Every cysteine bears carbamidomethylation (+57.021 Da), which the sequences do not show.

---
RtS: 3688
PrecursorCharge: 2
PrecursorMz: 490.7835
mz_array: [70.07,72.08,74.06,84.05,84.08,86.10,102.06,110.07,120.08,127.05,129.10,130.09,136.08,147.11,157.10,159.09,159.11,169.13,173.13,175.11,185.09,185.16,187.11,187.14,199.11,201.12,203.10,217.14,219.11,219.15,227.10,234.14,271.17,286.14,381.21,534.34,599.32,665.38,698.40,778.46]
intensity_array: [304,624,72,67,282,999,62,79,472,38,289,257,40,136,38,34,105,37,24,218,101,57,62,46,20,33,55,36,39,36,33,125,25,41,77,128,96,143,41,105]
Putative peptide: TTLMFVIR, strong, 90%
Theoretical neutral mass: 979.5525 Da
Precursor error: -0.0 ppm
Matched intensity: 50%
Cleavages seen: 3 of 7
Measured neutral mass: 979.552 Da
Residues whose order the peaks leave open: F5-R8
Annotated peaks:
- y4, 534.34
- y5, 665.38
- y6, 778.46
- b2, 203.10
- y2-NH3, 271.17
- b2-H2O, 185.09
- a1, 74.06
- V immonium, 72.08
- L/I immonium, 86.10
- F immonium, 120.08

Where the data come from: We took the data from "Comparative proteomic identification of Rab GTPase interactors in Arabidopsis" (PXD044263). The sample comes from Arabidopsis thaliana. Peptides were generated by digestion with trypsin. Instrument | Q Exactive.